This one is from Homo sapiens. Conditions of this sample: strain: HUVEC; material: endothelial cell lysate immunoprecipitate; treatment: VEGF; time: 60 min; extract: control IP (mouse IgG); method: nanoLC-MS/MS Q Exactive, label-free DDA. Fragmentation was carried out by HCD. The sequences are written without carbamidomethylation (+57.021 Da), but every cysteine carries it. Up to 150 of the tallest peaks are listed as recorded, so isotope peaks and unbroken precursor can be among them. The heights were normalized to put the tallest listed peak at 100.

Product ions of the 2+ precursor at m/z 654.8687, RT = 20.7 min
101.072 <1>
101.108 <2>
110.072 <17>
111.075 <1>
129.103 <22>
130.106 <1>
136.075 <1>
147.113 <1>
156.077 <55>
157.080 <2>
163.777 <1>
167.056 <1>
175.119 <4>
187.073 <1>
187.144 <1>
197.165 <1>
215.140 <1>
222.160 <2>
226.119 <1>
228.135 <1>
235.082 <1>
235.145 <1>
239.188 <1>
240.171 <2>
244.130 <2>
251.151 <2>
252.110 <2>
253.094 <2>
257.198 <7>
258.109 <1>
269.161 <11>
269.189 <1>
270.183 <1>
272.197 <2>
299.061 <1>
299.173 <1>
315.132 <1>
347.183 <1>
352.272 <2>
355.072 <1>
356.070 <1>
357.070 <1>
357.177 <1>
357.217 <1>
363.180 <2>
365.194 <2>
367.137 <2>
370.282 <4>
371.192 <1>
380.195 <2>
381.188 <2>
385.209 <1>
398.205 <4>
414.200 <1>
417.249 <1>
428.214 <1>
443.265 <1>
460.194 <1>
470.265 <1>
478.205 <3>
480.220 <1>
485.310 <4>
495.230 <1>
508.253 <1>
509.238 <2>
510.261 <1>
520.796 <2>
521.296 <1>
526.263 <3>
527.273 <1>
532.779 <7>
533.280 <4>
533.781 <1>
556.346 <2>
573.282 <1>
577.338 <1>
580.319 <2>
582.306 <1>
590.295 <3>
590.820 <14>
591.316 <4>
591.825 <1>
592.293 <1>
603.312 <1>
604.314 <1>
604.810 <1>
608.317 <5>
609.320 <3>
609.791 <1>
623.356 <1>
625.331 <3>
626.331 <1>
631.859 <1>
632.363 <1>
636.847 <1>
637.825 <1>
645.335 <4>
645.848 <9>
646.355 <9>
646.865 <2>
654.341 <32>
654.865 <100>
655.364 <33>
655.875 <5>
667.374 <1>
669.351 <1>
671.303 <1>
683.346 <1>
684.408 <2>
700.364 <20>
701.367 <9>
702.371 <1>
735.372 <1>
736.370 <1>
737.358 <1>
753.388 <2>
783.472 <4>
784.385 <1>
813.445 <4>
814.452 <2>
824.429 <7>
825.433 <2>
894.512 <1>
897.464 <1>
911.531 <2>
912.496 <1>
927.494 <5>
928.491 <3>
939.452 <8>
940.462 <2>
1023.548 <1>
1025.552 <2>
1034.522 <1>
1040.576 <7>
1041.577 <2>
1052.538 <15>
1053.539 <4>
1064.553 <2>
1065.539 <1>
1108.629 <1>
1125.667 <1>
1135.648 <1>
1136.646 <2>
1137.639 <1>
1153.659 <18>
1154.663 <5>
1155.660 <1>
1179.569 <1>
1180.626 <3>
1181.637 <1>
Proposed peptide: KKLDAQVQELH, high, 99%
Formula: C57H97N17O18 | Bonds covered: 10 of 10 | Order taken from the database: none
Fragment matches:
156.077 y1+ +H
269.161 y2+ +L
398.205 y3+ +E
526.263 y4+ +Q
625.331 y5+ +V
753.388 y6+ +Q
824.429 y7+ +A
939.452 y8+ +D
1052.538 y9+ +L
1180.626 y10+ +K
590.820 y10++
257.198 b2+ +KK
370.282 b3+ +L
485.310 b4+ +D
556.346 b5+ +A
684.408 b6+ +Q
783.472 b7+ +V
911.531 b8+ +Q
1040.576 b9+ +E
520.796 b9++
1153.659 b10+ +L
577.338 b10++
251.151 y2-H2O+
380.195 y3-H2O+
508.253 y4-H2O+
509.238 y4-NH3+
736.370 y6-NH3+
1034.522 y9-H2O+
582.306 y10-NH3++
239.188 b2-H2O+
240.171 b2-NH3+
352.272 b3-H2O+
667.374 b6-NH3+
894.512 b8-NH3+
1023.548 b9-NH3+
1135.648 b10-H2O+
101.108 a1+
1125.667 a10+
646.355 prec-NH3++
654.865 prec++
187.073 int(DA)
228.135 int(QV)
258.109 int(QE)
299.173 int(AQV)
315.132 int(DAQ)
357.177 int(VQE)
357.217 int(KLD)
371.192 int(QEL)
414.200 int(DAQV)
428.214 int(LDAQ)
470.265 int(VQEL)
101.072 immonium Q
110.072 immonium H
111.075 immonium H isotope
157.080 y1+ isotope
521.296 b9++ isotope
626.331 y5+ isotope
655.364 prec++ isotope
825.433 y7+ isotope
940.462 y8+ isotope
1041.577 b9+ isotope
1053.539 y9+ isotope
1154.663 b10+ isotope
1155.660 b10+ 2nd isotope
1181.637 y10+ isotope
Likely also present: KDHNIPGELER, 2+, precursor 654.34. Ions: y1+ 175.119, b2+ 244.130, b3+ 381.188, y3+ 417.249, b4+ 495.230, y5+ 603.312, b5+ 608.317, y6+ 700.364, y7+ 813.445, y8+ 927.494, y9+ 1064.553